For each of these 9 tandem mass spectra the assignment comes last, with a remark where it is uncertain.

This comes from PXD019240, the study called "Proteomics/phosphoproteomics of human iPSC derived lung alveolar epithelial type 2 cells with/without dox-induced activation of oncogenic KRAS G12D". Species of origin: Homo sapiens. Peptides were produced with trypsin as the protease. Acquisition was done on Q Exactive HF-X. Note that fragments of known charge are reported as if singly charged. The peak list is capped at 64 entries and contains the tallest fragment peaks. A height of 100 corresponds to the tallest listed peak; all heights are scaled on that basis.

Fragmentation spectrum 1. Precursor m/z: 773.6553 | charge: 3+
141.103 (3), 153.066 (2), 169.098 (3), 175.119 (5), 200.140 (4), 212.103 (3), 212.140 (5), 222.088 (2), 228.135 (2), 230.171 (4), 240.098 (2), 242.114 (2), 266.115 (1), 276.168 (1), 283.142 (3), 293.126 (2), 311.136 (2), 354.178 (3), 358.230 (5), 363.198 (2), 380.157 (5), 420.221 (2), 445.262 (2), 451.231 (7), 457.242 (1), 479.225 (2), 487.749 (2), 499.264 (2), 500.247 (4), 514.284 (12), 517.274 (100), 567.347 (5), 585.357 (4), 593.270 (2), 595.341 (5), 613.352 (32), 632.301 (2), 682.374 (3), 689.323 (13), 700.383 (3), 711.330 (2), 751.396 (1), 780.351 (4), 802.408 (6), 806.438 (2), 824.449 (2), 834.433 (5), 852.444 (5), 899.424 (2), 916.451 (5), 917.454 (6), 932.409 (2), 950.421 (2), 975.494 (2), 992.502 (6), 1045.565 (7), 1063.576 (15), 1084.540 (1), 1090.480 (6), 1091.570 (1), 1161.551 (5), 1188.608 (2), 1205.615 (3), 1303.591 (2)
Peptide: (tmt)-QSS(ph)VSS(ph)TAS(ph)VNLGDPGSTR
Probability correct: 55%
Competing matches: (tmt)-QSS(ph)VSST(ph)AS(ph)VNLGDPGSTR (20%); (tmt)-QSS(ph)VSS(ph)T(ph)ASVNLGDPGSTR (10%); (tmt)-QSS(ph)VS(ph)STAS(ph)VNLGDPGSTR (5%)
Ions assigned, assuming the first: y1 = 175.119, internal-NL-CO = 200.140, internal-NL = 228.135, intact tag = 230.171, internal-PGS = 242.114, y2 = 276.168, b1 = 358.230, y3 = 363.198, y4 = 420.221, b2 = 445.262, y5-H2O = 499.264, y5-NH3 = 500.247, b3-H3PO4 = 514.284, y5 = 517.274, b4-H3PO4 = 613.352, y6 = 632.301, y7 = 689.323, b5-H3PO4 = 700.383, b4 = 711.330, b5-H2O = 780.351, y8 = 802.408, y9-NH3 = 899.424, y9 = 916.451, y11-H3PO4 = 1084.540

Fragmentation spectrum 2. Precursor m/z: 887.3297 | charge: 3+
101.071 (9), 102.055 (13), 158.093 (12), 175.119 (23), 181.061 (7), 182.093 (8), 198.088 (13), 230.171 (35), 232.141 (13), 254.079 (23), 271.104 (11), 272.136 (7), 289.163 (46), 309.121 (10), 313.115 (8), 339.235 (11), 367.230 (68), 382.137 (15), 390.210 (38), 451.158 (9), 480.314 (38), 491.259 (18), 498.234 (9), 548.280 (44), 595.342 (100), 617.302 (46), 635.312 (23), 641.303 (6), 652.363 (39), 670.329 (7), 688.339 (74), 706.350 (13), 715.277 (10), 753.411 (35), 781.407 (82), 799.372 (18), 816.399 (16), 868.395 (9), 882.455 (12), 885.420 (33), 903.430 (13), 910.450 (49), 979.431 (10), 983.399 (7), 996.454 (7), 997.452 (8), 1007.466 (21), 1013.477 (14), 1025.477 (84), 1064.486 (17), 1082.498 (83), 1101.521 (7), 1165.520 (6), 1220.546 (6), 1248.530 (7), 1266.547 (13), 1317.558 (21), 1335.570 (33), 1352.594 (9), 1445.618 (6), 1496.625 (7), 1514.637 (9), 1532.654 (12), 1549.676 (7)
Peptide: (tmt)-HLDGEEDGS(ph)S(ph)DQSQAS(ph)GTTGGR
Probability correct: 55%
Competing matches: (tmt)-HLDGEEDGSS(ph)DQS(ph)QAS(ph)GTTGGR (15%); (tmt)-HLDGEEDGS(ph)S(ph)DQS(ph)QASGTTGGR (15%); (tmt)-HLDGEEDGS(ph)SDQS(ph)QAS(ph)GTTGGR (5%)
Ions assigned, assuming the first: immonium Q = 101.071, immonium E = 102.055, y1-NH3 = 158.093, y1 = 175.119, intact tag = 230.171, y2 = 232.141, y3-NH3 = 272.136, y3 = 289.163, a1 = 339.235, b1 = 367.230, y4 = 390.210, b2 = 480.314, y5 = 491.259, y6 = 548.280, b3 = 595.342, y7-H3PO4 = 617.302, b4 = 652.363, y8-H3PO4 = 688.339, y7 = 715.277, a5 = 753.411, b5 = 781.407, y9-H3PO4 = 816.399, a6 = 882.455, y10-H3PO4 = 903.430, b6 = 910.450, y10-H2O = 983.399, b7-H2O = 1007.466, b7 = 1025.477, b8-H2O = 1064.486, b8 = 1082.498

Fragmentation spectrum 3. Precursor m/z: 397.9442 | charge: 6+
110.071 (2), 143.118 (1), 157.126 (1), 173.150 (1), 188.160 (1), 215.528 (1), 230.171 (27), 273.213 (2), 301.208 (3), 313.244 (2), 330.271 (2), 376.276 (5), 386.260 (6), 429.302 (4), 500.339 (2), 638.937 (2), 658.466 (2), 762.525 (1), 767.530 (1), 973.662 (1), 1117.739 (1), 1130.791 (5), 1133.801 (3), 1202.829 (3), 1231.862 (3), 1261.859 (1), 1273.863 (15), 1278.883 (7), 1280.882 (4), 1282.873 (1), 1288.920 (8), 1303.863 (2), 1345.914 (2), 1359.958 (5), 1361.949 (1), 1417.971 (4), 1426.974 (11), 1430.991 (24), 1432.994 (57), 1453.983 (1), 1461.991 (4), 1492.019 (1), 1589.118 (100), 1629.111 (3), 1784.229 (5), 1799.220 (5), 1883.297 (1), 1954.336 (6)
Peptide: AK(tmt)AVK(tmt)PK(tmt)AAK(tmt)PK(tmt)
Probability correct: 80%
Competing matches: something unlisted (20%)
Ions assigned: intact tag = 230.171, y1 = 376.276, b2 = 429.302, b3 = 500.339, y7 = 1426.974, y8 = 1784.229, y9 = 1883.297, y10 = 1954.336

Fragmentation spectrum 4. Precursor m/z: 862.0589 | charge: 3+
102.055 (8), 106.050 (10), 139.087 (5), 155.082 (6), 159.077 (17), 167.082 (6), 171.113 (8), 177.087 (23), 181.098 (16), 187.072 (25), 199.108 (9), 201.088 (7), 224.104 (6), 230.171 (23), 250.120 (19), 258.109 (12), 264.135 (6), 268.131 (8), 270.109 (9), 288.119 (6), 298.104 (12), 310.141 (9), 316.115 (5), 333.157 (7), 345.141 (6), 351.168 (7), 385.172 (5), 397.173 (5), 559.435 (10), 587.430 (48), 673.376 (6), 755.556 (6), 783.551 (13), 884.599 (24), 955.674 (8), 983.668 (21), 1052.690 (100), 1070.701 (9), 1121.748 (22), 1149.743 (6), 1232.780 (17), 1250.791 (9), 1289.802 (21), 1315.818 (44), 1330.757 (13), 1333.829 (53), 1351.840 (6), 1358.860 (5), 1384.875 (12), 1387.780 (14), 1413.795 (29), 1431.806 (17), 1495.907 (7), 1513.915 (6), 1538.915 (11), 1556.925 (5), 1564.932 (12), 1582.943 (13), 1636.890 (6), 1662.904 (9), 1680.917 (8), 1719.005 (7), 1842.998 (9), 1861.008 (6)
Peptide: (tmt)-K(tmt)PVTVS(ph)PTT(ph)PTS(ph)PTEGEAS
Probability correct: 30%
Competing matches: (tmt)-K(tmt)PVTVS(ph)PTTPT(ph)S(ph)PTEGEAS (25%); (tmt)-K(tmt)PVTVSPT(ph)T(ph)PTS(ph)PTEGEAS (10%); (tmt)-K(tmt)PVTVSPTT(ph)PT(ph)S(ph)PTEGEAS (10%); something unlisted (25%)
Ions assigned, assuming the first: immonium E = 102.055, y1 = 106.050, y2-H2O = 159.077, y2 = 177.087, intact tag = 230.171, internal-GEA = 258.109, y3-H2O = 288.119, internal-EGE-H2O = 298.104, internal-EGE = 316.115, y4-H2O = 345.141, internal-PTEG = 385.172, a1 = 559.435, b1 = 587.430, a3 = 755.556, b3 = 783.551, b4 = 884.599, a5 = 955.674, b5 = 983.668, b6-H3PO4 = 1052.690, b7-H3PO4 = 1149.743, b8-H3PO4 = 1250.791, b8-H2O = 1330.757, b9-H3PO4 = 1431.806

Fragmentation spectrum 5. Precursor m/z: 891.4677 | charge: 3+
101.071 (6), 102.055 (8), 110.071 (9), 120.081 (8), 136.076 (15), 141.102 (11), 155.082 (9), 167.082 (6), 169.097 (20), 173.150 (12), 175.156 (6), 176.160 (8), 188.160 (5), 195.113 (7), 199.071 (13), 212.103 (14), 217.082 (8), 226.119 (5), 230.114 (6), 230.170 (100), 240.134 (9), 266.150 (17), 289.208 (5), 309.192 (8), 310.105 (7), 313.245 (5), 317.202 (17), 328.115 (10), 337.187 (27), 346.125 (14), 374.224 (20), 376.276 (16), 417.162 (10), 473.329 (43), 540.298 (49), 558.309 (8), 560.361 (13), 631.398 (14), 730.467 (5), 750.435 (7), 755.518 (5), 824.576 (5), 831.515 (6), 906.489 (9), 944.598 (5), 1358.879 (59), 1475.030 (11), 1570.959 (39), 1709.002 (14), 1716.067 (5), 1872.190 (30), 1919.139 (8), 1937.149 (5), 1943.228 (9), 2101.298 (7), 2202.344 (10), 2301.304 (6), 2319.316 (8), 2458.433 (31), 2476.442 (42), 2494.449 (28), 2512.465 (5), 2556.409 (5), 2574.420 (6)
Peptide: (tmt)-SGPSPLS(ph)S(ph)PN(deam)GK(tmt)LTVASPK(tmt)
Probability correct: 90%
Ions assigned: intact tag = 230.170, a1 = 289.208, b1 = 317.202, b2 = 374.224, y1 = 376.276, y2 = 473.329, b4-H2O = 540.298, b4 = 558.309, y3 = 560.361, y4 = 631.398, y5 = 730.467, b6-H2O = 750.435, y6 = 831.515, y7 = 944.598, y9 = 1358.879, y11 = 1570.959

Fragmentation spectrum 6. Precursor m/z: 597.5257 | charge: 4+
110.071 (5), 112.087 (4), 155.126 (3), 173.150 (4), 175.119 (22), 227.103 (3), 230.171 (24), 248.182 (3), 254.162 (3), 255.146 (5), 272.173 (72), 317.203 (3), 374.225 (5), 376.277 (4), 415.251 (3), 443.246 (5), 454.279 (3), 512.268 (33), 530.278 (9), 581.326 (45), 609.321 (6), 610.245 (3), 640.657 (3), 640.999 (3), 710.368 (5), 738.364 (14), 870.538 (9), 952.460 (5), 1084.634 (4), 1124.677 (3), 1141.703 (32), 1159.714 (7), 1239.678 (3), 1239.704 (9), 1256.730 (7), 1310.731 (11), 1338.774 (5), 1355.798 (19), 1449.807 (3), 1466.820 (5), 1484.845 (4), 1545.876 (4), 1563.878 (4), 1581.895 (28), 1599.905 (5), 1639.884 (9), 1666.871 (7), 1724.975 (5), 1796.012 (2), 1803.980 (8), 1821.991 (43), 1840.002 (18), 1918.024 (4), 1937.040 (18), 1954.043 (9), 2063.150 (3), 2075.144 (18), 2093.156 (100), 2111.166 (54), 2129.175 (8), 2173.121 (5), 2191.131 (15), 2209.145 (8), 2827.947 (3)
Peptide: (tmt)-SGS(ph)S(ph)PEVDSK(tmt)SRLS(ph)PR
Probability correct: 95%
Ions assigned: immonium R-NH3 = 112.087, y1 = 175.119, intact tag = 230.171, y2-H2O = 254.162, y2-NH3 = 255.146, y2 = 272.173, b1 = 317.203, b2 = 374.225, b3-H3PO4 = 443.246, y4-H3PO4 = 454.279, b4-H3PO4 = 610.245, y8-H3PO4 = 1141.703, y8 = 1239.678, y9-H3PO4 = 1256.730, y10-H3PO4 = 1355.798, y11-H3PO4 = 1484.845, y12-H3PO4 = 1581.895

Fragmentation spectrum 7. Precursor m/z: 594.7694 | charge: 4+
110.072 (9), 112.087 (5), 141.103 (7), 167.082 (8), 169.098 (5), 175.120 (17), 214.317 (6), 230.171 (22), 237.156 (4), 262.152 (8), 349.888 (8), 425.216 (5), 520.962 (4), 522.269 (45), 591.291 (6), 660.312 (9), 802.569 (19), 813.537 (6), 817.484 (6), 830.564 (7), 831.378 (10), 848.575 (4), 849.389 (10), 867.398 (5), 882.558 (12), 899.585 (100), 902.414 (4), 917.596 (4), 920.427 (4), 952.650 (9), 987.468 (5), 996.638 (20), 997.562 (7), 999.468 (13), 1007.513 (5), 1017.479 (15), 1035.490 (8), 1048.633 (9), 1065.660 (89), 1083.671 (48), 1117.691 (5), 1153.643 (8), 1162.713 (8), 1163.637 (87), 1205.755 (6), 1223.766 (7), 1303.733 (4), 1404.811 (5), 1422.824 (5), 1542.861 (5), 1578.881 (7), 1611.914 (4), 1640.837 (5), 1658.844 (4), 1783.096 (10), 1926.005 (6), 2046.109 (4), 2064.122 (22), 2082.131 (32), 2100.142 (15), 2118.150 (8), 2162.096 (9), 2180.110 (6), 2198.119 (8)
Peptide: none found

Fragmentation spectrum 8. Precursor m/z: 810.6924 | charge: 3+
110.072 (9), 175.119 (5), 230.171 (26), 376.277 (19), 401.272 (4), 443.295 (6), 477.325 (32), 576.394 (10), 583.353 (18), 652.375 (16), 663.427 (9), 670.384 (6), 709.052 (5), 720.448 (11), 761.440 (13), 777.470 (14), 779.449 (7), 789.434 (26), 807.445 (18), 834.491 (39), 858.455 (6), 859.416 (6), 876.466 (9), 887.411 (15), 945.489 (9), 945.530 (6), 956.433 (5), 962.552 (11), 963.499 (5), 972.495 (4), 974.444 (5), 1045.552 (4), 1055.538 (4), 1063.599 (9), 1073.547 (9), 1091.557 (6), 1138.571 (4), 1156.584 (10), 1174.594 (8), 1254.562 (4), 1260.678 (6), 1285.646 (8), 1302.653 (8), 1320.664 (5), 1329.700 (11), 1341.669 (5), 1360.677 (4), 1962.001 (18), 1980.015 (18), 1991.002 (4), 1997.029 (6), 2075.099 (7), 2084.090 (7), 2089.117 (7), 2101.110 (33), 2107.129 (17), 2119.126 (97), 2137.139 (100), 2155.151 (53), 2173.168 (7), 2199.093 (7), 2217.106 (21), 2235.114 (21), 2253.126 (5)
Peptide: (tmt)-GRAS(ph)SHS(ph)S(ph)QTQGGGSVTK(tmt)
Probability correct: 75%
Competing matches: (tmt)-GRASS(ph)HS(ph)S(ph)QTQGGGSVTK(tmt) (15%)
Ions assigned, assuming the first: immonium H = 110.072, intact tag = 230.171, y1 = 376.277, b2 = 443.295, y2 = 477.325, y3 = 576.394, b4-H3PO4 = 583.353, y4 = 663.427, b5-H3PO4 = 670.384, y5 = 720.448, y6 = 777.470, b6-H3PO4 = 807.445, y7 = 834.491, b6-H2O = 887.411, y8-NH3 = 945.530, y8 = 962.552, b7-H3PO4 = 974.444, y9 = 1063.599, y11-H3PO4 = 1260.678

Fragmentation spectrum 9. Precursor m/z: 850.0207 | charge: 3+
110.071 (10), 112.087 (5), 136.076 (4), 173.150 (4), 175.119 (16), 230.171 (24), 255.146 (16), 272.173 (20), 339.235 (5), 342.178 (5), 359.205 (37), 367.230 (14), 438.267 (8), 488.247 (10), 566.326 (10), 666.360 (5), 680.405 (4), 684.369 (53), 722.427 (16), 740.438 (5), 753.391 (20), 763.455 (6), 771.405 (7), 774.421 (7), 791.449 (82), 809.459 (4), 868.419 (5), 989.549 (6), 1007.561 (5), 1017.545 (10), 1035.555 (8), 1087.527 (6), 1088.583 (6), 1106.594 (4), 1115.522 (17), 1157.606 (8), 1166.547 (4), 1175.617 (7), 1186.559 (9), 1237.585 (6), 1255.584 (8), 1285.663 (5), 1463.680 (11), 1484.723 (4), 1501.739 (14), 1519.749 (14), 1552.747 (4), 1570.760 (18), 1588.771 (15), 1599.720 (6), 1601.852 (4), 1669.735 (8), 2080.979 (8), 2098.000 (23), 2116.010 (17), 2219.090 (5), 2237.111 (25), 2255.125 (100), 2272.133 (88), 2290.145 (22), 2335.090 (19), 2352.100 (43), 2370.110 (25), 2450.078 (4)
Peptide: (tmt)-HAQRS(ph)PEASQT(ph)DS(ph)PVESPR
Probability correct: 65%
Competing matches: (tmt)-HAQRS(ph)PEAS(ph)QTDS(ph)PVESPR (30%); (tmt)-HAQRSPEAS(ph)QT(ph)DS(ph)PVESPR (5%)
Ions assigned, assuming the first: immonium H = 110.071, immonium R-NH3 = 112.087, y1 = 175.119, intact tag = 230.171, y2-NH3 = 255.146, y2 = 272.173, a1 = 339.235, y3-NH3 = 342.178, y3 = 359.205, b1 = 367.230, b2 = 438.267, y4 = 488.247, b3 = 566.326, y6-H2O = 666.360, y6 = 684.369, b4 = 722.427, y7-H3PO4 = 753.391, b5-H3PO4 = 791.449, y8-H3PO4 = 868.419, b7-H3PO4 = 1017.545, a7 = 1087.527, b8-H3PO4 = 1088.583, b7 = 1115.522, b9-H3PO4 = 1175.617, b8 = 1186.559, b9-H2O = 1255.584, b12-H3PO4 = 1599.720